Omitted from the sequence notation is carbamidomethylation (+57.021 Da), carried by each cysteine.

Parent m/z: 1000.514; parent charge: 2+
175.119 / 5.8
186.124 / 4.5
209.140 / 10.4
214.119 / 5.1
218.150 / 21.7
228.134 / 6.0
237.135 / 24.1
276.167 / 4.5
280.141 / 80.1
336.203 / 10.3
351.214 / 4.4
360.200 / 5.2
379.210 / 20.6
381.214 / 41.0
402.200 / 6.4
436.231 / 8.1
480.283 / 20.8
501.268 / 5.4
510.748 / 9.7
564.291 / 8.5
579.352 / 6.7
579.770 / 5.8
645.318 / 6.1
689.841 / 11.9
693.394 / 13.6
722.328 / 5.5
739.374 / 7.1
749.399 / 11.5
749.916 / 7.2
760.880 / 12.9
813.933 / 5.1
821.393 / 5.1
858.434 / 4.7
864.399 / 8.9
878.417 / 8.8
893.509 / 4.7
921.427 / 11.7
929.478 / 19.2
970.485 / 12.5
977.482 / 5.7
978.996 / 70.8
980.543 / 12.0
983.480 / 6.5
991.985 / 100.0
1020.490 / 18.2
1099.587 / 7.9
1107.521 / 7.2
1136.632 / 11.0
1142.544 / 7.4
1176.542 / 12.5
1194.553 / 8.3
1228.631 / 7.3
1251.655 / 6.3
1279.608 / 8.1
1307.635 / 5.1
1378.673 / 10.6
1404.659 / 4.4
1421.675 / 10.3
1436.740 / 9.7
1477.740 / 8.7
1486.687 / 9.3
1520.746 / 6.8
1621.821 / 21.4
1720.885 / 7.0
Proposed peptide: (+43.01)-VHVGQGQDGVSSINVVYAK
Confidence: 0.65
Competing matches: none found
Fragment ions: [(186.124, "int. NV-CO"), (209.140, "int. HV-CO"), (214.119, "int. NV"), (218.150, "y2"), (228.134, "int. IN"), (237.135, "int. HV"), (280.141, "b2"), (351.214, "a3"), (379.210, "b3"), (381.214, "y3"), (402.200, "int. SSIN"), (436.231, "b4"), (480.283, "y4"), (510.748, "b10++"), (564.291, "b5"), (579.352, "y5"), (645.318, "b13-H2O++"), (693.394, "y6"), (760.880, "b15++"), (864.399, "b8"), (893.509, "y8"), (921.427, "b9"), (929.478, "y18++"), (980.543, "y9"), (1020.490, "b10"), (1107.521, "b11"), (1136.632, "y11"), (1176.542, "b12-H2O"), (1194.553, "b12"), (1251.655, "y12"), (1307.635, "b13"), (1404.659, "b14-NH3"), (1421.675, "b14"), (1436.740, "y14"), (1520.746, "b15"), (1621.821, "y16"), (1720.885, "y17")]

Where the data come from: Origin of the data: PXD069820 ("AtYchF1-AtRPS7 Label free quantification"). Organism: Arabidopsis thaliana. Sample details: material: whole seedlings; time: 11 days old. The proteins had been digested by trypsin. Data were collected with HCD fragmentation on Orbitrap Fusion Lumos.